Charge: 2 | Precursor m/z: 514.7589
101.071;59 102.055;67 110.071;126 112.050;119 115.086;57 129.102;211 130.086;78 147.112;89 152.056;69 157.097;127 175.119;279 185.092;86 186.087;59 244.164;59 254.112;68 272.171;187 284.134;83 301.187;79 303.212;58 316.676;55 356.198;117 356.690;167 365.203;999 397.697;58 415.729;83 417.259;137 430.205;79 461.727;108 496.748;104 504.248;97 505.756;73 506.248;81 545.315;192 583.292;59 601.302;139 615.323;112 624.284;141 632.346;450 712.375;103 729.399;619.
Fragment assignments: y6++ 365.203; y6+ 729.399; y5+ 632.346; y1-H2O+ 129.102; y4+ 545.315; y6-NH3++ 356.690; y3+ 417.259; PS-CO internal 157.097; y6-H2O++ 356.198; y5-NH3+ 615.323; y6-NH3+ 712.375; y1+ 147.112; PS internal 185.092; y7++ 415.729; precursor-NH3++ 506.248; y1-NH3+ 130.086; precursor-H2O++ 505.756; PSQNR internal 583.292; immonium Q 101.071; y2+ 303.212; y5++ 316.676
Best candidate: [-17.0265]-QSTPSQNRK (firm, 99%)
Mods: cyclisation to pyroglutamate on the N-terminus; Monoisotopic mass: 1027.5047 Da; Precursor mass error: -1.4 ppm; Neutral mass: 1027.503 Da; Order taken from the database: Q1-S2

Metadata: This one is from Homo sapiens. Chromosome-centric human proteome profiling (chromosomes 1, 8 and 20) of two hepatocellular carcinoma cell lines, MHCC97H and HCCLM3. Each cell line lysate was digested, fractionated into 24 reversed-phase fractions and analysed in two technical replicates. Fragmentation was carried out by HCD.